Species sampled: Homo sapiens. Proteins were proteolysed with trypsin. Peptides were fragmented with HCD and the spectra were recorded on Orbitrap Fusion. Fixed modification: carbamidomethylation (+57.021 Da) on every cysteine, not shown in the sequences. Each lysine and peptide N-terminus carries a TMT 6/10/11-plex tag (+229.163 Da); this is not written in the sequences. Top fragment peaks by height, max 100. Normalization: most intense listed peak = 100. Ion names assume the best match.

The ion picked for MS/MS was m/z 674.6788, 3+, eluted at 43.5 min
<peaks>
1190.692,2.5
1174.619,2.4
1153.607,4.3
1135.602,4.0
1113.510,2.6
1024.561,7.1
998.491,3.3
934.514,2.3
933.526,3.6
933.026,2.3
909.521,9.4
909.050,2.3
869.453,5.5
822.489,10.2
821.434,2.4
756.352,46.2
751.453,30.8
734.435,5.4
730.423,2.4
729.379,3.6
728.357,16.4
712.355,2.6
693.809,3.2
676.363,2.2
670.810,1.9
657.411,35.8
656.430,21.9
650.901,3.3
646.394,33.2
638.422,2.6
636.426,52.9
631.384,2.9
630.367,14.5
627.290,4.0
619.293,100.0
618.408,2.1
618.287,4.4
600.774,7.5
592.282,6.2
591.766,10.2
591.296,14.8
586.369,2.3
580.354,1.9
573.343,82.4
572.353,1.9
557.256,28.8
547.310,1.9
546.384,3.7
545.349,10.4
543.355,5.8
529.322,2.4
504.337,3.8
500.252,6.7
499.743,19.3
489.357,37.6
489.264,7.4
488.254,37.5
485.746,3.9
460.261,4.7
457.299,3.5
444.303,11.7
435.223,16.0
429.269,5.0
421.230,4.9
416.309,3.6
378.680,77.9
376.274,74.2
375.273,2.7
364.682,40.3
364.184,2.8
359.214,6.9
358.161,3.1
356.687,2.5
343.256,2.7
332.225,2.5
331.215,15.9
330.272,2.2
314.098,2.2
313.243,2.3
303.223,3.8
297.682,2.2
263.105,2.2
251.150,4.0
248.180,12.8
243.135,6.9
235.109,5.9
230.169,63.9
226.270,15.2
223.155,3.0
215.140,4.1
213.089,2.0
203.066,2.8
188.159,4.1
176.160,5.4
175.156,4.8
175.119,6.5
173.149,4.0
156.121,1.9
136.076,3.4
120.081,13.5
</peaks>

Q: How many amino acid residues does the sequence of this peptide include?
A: Residues: 13.

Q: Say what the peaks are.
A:
376.274: y1 +K
489.357: y2 +I
636.426: y3 +F
751.453: y4 +N[Deamidated]
822.489: y5 +A
909.521: y6 +S
359.214: b1 +E
488.254: b2 +E
619.293: b3 +M
756.352: b4 +H
378.680: b4^2
435.223: b5^2 +L
499.743: b6^2 +E
1113.510: b7 +D
557.256: b7^2
600.774: b8^2 +S
693.809: b10^2 +AN[Deamidated]
591.766: b8-H2O^2
627.290: b9-H2O^2
331.215: a1
460.261: a2
591.296: a3
728.357: a4
203.066: int. DS
215.140: int. LE-CO
223.155: int. HL-CO
243.135: int. LE
251.150: int. HL
358.161: int. LED
120.081: imm F
230.169: cleaved tag

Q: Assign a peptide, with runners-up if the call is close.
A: {"EEMHLEDSAN[Deamidated]FIK": 0.99}

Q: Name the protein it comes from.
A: Sarcoplasmic/endoplasmic reticulum calcium ATPase 2 (ATP2A2, P16615), residues 573 to 585.